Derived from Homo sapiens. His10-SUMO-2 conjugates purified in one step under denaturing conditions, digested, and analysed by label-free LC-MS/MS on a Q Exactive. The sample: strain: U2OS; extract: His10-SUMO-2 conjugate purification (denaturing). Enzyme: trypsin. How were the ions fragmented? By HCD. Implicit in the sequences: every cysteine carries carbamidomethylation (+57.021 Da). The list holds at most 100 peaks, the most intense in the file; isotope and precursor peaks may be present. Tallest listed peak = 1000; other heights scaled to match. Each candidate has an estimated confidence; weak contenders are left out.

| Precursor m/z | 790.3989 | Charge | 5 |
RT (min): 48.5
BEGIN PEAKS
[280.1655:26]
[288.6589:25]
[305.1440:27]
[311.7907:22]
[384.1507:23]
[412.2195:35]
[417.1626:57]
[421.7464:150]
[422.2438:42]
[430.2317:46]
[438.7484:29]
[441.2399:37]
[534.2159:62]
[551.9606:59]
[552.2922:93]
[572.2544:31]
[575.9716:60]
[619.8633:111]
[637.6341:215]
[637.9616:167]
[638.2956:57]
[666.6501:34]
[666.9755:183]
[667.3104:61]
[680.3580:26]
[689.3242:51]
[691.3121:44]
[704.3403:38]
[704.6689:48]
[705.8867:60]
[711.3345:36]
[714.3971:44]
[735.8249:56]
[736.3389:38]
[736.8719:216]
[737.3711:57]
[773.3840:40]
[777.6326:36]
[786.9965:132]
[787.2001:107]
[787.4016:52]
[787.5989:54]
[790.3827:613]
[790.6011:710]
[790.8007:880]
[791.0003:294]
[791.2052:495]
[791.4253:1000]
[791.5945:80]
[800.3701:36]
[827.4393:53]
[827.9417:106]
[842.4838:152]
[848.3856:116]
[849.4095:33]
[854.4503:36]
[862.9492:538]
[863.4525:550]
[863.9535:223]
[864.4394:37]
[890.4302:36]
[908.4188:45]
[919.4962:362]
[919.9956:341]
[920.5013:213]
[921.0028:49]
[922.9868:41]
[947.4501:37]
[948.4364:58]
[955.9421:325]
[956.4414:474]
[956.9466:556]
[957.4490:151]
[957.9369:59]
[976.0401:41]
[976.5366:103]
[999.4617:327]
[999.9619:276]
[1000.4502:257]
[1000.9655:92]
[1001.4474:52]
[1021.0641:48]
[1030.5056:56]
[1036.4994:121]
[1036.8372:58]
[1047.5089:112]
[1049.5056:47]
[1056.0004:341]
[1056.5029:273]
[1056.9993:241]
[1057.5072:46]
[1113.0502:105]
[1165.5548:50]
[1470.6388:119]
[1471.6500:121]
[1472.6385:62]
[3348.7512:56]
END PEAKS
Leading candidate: RKPSASSKPSLVGDGEGAILSPSQKPHICDHCSAAFR
Estimated confidence: 90%
Next best: nothing close
PTMs: only the fixed ones
Precursor mass error: +1.3 ppm
Explained intensity: 51%
Cleavages seen: 12 of 36
Residues the ladder does not order: R1-S7, P9-V12, G13-D14, G15-G17, P22-K25, P26-D30, C32-R37
Peak annotations: 711.33 y(6), 848.39 y(7) +H, 1470.64 y(12), 735.82 y(12)++, 955.94 y(16)++, 637.63 y(16)+++, 999.46 y(17)++ +S, 666.65 y(17)+++, 1056.00 y(18)++ +L, 704.34 y(18)+++, 714.40 b(7), 842.48 b(8) +K, 421.75 b(8)++, 619.86 b(12)++, 705.89 b(14)++ +GD, 827.44 b(17)++ +GEG, 551.96 b(17)+++, 862.95 b(18)++ +A, 919.50 b(19)++ +I, 976.04 b(20)++ +L, 947.45 y(16)-NH3++, 1047.51 y(18)-NH3++, 854.45 b(18)-NH3++, 787.00 precursor-NH3^5, 422.24 b(8)++ 13C, 552.29 b(17)+++ 13C, 704.67 y(18)+++ 13C, 787.20 precursor-NH3^5 13C, 787.40 precursor-NH3^5 13C2, 787.60 precursor-NH3^5 13C3, 863.45 b(18)++ 13C, 863.95 b(18)++ 13C2, 920.00 b(19)++ 13C, 920.50 b(19)++ 13C2, 921.00 b(19)++ 13C3, 956.44 y(16)++ 13C, 956.95 y(16)++ 13C2, 957.45 y(16)++ 13C3, 999.96 y(17)++ 13C, 1056.50 y(18)++ 13C, 1057.00 y(18)++ 13C2, 1057.51 y(18)++ 13C3, 1471.65 y(12) 13C